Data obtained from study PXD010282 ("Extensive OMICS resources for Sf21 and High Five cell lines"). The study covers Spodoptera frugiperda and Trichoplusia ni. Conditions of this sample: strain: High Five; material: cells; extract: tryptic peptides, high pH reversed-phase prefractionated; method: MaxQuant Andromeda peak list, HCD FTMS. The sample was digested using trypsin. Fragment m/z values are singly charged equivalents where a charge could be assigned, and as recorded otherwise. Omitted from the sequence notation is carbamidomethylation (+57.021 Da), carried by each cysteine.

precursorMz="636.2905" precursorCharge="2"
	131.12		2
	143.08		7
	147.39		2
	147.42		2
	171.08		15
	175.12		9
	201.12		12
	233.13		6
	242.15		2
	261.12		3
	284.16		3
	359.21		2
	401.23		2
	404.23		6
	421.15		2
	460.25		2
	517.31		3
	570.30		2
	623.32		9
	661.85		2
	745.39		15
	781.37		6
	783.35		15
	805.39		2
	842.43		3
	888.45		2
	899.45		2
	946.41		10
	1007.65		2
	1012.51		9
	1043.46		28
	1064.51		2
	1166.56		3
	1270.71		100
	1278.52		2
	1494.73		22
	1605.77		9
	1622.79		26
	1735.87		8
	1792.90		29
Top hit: DIPYCYTPSR (confidence 0.99)
Elemental formula: C56H82N14O18S
Explained intensity: 23%
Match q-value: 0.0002
Neutral mass: 1270.566 Da
Annotated peaks:
	131.12		2 <n/a>
	143.08		7 <n/a>
	147.39		2 <n/a>
	147.42		2 <n/a>
	171.08		15 <n/a>
	175.12		9 <y1>
	201.12		12 <a2>
	233.13		6 <n/a>
	242.15		2 <n/a>
	261.12		3 <n/a>
	284.16		3 <n/a>
	359.21		2 <y3>
	401.23		2 <n/a>
	404.23		6 <n/a>
	421.15		2 <PYC internal>
	460.25		2 <y4>
	517.31		3 <n/a>
	570.30		2 <n/a>
	623.32		9 <y5>
	661.85		2 <n/a>
	745.39		15 <n/a>
	781.37		6 <n/a>
	783.35		15 <y6>
	805.39		2 <n/a>
	842.43		3 <n/a>
	888.45		2 <n/a>
	899.45		2 <n/a>
	946.41		10 <y7>
	1007.65		2 <n/a>
	1012.51		9 <n/a>
	1043.46		28 <y8>
	1064.51		2 <n/a>
	1166.56		3 <n/a>
	1270.71		100 <n/a>
	1278.52		2 <n/a>
	1494.73		22 <n/a>
	1605.77		9 <n/a>
	1622.79		26 <n/a>
	1735.87		8 <n/a>
	1792.90		29 <n/a>